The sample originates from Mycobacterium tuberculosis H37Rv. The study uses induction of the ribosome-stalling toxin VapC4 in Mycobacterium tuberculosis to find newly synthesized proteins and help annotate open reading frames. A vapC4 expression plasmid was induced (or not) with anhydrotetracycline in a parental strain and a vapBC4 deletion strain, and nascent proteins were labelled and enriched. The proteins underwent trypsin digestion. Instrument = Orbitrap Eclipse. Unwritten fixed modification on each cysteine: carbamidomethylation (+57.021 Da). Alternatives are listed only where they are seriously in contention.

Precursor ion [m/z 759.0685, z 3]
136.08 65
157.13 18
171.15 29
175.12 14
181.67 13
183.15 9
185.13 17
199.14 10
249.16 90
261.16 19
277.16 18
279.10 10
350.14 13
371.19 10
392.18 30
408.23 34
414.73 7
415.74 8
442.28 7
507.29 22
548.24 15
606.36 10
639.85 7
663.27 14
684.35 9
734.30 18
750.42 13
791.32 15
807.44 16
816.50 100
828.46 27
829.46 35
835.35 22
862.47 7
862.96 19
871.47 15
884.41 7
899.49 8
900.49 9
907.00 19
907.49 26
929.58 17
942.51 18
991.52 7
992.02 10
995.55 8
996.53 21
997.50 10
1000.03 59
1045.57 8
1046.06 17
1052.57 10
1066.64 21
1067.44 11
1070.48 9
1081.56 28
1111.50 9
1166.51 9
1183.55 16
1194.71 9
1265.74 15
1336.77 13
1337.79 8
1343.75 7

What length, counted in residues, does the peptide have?
Residues: 21.

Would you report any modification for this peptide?
No, none to report.

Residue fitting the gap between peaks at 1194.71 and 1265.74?
The separation is 71.03, consistent with alanine (A) at residue mass 71.04.

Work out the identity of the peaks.
y3 261.16
y4 408.23
y5 507.29
y6 606.36
y8 816.50
y9 929.58
y10 1066.64
y11 1194.71
y12 1265.74
y13 1336.77
y14²⁺ 750.42
y15²⁺ 807.44
y16²⁺ 871.47
y17²⁺ 907.00
y18²⁺ 942.51
y19²⁺ 1000.03
y20²⁺ 1081.56
b2 277.16
b3 392.18
y16-NH3²⁺ 862.96
y19-NH3²⁺ 991.52
a2 249.16
internal-VV-CO 171.15
internal-VV 199.14
internal-YD 279.10
internal-YDA 350.14
Imm-Y 136.08
y19-NH3²⁺ M+1 992.02

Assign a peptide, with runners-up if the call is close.
#1 IYDAAQNYAAQHIPLVVFGGK: near certain